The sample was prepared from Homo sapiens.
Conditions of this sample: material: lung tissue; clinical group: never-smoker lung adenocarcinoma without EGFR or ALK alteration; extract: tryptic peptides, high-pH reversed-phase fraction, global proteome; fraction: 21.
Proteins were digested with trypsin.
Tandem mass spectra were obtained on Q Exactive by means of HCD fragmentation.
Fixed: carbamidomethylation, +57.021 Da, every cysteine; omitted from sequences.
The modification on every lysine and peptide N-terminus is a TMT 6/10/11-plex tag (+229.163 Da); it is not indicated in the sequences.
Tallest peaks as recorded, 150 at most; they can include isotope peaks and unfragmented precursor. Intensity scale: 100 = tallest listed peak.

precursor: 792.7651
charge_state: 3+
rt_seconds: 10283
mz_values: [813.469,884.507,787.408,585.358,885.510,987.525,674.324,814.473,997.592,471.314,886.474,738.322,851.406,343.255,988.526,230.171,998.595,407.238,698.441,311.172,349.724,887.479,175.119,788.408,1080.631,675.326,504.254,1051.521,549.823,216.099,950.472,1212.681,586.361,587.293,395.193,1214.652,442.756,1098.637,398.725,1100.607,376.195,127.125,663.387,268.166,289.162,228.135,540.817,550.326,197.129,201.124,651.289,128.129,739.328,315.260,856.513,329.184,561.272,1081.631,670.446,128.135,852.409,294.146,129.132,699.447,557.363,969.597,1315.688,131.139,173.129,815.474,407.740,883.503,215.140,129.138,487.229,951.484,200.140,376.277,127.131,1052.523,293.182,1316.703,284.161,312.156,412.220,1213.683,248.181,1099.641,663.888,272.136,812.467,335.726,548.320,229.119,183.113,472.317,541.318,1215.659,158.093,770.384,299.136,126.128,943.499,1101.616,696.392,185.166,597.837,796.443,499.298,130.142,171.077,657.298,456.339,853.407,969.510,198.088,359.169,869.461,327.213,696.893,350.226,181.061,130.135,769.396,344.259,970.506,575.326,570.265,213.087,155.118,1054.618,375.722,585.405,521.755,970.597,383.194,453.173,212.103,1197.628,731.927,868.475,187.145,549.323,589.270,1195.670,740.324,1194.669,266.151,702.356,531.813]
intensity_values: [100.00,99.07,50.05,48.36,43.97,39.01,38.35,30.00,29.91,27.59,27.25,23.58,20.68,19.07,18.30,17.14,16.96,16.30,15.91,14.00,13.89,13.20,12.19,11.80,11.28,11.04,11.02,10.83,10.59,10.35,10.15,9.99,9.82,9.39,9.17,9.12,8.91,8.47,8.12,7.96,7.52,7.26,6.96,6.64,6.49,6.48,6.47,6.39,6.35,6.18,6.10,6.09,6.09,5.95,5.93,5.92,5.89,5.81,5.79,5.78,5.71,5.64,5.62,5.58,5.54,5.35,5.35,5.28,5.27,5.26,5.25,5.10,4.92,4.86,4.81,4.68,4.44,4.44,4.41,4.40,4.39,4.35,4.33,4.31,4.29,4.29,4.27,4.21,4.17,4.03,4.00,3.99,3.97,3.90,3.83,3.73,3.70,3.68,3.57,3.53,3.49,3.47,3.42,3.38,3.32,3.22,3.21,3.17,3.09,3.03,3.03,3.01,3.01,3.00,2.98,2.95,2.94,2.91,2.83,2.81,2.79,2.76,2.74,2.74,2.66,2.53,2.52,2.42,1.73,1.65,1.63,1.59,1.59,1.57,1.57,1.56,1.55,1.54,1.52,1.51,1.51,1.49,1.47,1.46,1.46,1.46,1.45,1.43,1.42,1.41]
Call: LQNLDALTNLTVLSM[+15.9949]QSNR
Chance of being right: 0.99
PTMs: oxidation on M15
Chemical formula: C97[13C]4H175N28[15N]O34S
Calculated mass: 2375.2681 Da
Error: +2.2 ppm
Matched intensity: 80%
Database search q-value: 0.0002
Protein: Protein phosphatase 1 regulatory subunit 7 (PPP1R7, Q15435)
Protein positions: 223-241
Measured neutral mass: 2375.273 Da
Annotation: 126.128 = reporter ion, 127.125 = reporter ion, 127.131 = reporter ion, 128.129 = reporter ion, 128.135 = reporter ion, 129.132 = reporter ion, 129.138 = reporter ion, 130.135 = reporter ion, 130.142 = reporter ion, 131.139 = reporter ion, 158.093 = y1-NH3, 173.129 = internal TV-CO, 175.119 = y1, 183.113 = internal TV-H2O, 187.145 = internal LT-CO, 197.129 = internal LT-H2O, 198.088 = internal TN-H2O, 200.140 = internal NL-CO, 201.124 = internal TV, 215.140 = internal LT, 216.099 = internal TN, 228.135 = internal NL, 229.119 = internal LD, 230.171 = whole tag, 272.136 = y2-NH3, 289.162 = y2, 311.172 = internal LTN-H2O, 315.260 = a1, 329.184 = internal LTN, 343.255 = b1, 344.259 = b1 iso1, 359.169 = y3-NH3, 376.195 = y3, 471.314 = b2, 472.317 = b2 iso1, 487.229 = y4-NH3, 504.254 = y4, 557.363 = a3, 585.358 = b3, 586.361 = b3 iso1, 587.293 = y5-CH4SO, 651.289 = y5, 670.446 = a4, 674.324 = y6-CH4SO, 675.326 = y6-CH4SO iso1, 698.441 = b4, 699.447 = b4 iso1, 738.322 = y6, 739.328 = y6 iso1, 787.408 = y7-CH4SO, 788.408 = y7-CH4SO iso1, 796.443 = b5-NH3, 813.469 = b5, 814.473 = b5 iso1, 815.474 = b5 iso2, 851.406 = y7, 852.409 = y7 iso1, 853.407 = y7 iso2, 856.513 = a6, 884.507 = b6, 885.510 = b6 iso1, 886.474 = y8-CH4SO, 887.479 = y8-CH4SO iso1, 950.472 = y8, 969.597 = a7, 970.597 = a7 iso1, 987.525 = y9-CH4SO, 988.526 = y9-CH4SO iso1, 997.592 = b7, 998.595 = b7 iso1, 1051.521 = y9, 1052.523 = y9 iso1, 1080.631 = b8-H2O, 1081.631 = b8-H2O iso1, 1098.637 = b8, 1099.641 = b8 iso1, 1100.607 = y10-CH4SO, 1101.616 = y10-CH4SO iso1, 1194.669 = b9-H2O, 1195.670 = b9-H2O iso1, 1212.681 = b9, 1213.683 = b9 iso1, 1214.652 = y11-CH4SO, 1215.659 = y11-CH4SO iso1